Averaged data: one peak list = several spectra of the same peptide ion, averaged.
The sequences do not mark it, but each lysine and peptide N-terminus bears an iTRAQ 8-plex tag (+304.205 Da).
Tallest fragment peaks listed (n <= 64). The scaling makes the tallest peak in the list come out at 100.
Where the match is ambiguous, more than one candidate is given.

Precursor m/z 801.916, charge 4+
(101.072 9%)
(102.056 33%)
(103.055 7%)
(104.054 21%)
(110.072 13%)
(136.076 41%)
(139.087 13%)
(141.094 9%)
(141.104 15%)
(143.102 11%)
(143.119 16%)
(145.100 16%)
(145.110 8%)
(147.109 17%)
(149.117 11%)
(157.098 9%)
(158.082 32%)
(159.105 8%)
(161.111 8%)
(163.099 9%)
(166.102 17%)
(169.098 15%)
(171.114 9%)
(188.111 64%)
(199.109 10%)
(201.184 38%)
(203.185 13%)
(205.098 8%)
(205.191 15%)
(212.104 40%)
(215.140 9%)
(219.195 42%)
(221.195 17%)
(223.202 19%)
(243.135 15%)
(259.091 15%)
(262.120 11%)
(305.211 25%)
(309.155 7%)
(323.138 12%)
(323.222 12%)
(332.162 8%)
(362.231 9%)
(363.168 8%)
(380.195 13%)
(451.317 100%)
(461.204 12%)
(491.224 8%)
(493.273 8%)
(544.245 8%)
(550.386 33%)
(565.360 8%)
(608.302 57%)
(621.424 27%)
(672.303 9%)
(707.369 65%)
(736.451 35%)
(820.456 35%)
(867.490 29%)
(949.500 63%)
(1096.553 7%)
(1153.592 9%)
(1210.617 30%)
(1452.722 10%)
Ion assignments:
451.317 y_1+ +K
550.386 y_2+ +V
621.424 y_3+ +A
736.451 y_4+ +N[Deamidated]
867.490 y_5+ +M
362.231 b_1+ +G
493.273 b_2+ +M
608.302 b_3+ +D
707.369 b_4+ +V
820.456 b_5+ +L
949.500 b_6+ +E
1096.553 b_7+ +F
1153.592 b_8+ +G
1210.617 b_9+ +G
1452.722 b_11+ +IE
141.104 int(PA-CO)
143.119 int(GI-CO)
169.098 int(PA)
171.114 int(GI)
205.098 int(FG)
212.104 int(PN)
215.140 int(TL)
243.135 int(LE)
262.120 int(FGG)
309.155 int(PNP)
332.162 int(PAY)
380.195 int(PNPA)
461.204 int(PAYE)
672.303 int(PNPAYE)
102.056 imm(E)
104.054 imm(M)
136.076 imm(Y)
305.211 whole tag
Best candidate: GMDVLEFGGIEPNPAYETLMN[Deamidated]AVK (prob. 0.98)
Explained intensity: 63%; Bond coverage: 15 of 23

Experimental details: Sample species: Escherichia coli. Fragmentation used: HCD.